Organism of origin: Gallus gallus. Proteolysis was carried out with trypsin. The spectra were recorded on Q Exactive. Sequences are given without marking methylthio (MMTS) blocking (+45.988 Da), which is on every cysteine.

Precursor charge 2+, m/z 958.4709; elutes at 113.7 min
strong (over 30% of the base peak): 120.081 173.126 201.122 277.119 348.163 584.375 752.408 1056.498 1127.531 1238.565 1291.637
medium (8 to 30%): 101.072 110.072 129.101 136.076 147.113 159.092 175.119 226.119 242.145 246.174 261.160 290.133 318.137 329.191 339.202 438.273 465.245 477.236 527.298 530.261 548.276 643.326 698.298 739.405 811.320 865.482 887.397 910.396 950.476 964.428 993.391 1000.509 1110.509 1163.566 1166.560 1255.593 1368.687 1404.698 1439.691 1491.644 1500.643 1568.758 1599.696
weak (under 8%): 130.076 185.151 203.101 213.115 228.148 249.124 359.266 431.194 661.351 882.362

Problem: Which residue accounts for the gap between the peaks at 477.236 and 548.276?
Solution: Spacing 71.040 -> alanine (A), residue mass 71.037.

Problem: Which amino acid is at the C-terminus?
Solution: K (lysine).

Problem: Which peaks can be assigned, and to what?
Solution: 147.113 y1+, 359.266 y3+, 739.405 y6+, 1056.498 y9+, 1127.531 y10+, 1255.593 y11+, 1368.687 y12+, 1439.691 y13+, 1568.758 y14+, 201.122 b2+, 477.236 b4+, 548.276 b5+, 661.351 b6+, 129.101 y1-H2O+, 1110.509 y10-NH3+, 1238.565 y11-NH3+, 530.261 b5-H2O+, 173.126 a2+, 249.124 internal FE-CO, 277.119 internal FE, 101.072 immonium Q, 110.072 immonium H, 120.081 immonium F

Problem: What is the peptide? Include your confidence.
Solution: TVFEALQAPACHENLVK - high, 99%

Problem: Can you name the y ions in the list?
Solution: y1, y3, y6, y9, y10, y11, y12, y13 and y14.

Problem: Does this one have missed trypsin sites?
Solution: Missed cleavages: none.